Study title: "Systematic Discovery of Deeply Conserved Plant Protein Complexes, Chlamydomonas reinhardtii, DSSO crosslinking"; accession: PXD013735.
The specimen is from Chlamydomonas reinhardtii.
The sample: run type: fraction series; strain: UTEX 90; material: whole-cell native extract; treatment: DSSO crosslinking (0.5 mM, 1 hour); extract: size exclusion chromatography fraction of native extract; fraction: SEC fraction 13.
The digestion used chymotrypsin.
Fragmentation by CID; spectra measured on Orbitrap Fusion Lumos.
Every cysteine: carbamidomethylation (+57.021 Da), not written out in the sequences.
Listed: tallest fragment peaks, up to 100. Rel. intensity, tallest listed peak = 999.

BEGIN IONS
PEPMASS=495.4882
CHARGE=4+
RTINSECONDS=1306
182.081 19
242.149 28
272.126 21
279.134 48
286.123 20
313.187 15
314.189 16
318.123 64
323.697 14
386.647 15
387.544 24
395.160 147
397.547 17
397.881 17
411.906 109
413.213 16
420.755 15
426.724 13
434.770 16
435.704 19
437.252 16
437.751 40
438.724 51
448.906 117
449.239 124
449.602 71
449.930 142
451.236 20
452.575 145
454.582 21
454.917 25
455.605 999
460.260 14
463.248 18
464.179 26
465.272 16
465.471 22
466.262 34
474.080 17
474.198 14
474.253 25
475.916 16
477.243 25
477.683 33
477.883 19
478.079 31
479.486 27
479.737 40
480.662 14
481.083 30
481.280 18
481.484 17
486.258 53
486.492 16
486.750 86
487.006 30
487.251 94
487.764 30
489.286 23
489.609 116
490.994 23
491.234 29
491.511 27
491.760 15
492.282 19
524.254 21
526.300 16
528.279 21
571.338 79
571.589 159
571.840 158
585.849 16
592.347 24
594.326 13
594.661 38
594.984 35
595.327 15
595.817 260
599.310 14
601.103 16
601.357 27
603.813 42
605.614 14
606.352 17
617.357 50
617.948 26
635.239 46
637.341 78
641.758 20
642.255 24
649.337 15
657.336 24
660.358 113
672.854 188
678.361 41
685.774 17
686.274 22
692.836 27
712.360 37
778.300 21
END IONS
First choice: CNRGM(ox)PGPGERIATGRSF [0.40]; or something else [0.60]
Precursor neutral mass: 1977.924 Da
Peak assignments: y11^2 at 595.817, y11^3 at 397.547, y13^2 at 672.854, y13^3 at 448.906, b5 at 635.239, b5^2 at 318.123, b7^2 at 395.160, b7-NH3^2 at 386.647, prec-CH4SO^4 at 479.486, prec-NH3^4 at 491.234, y11^3 iso1 at 397.881, y13^3 iso1 at 449.239, prec-CH4SO^4 iso1 at 479.737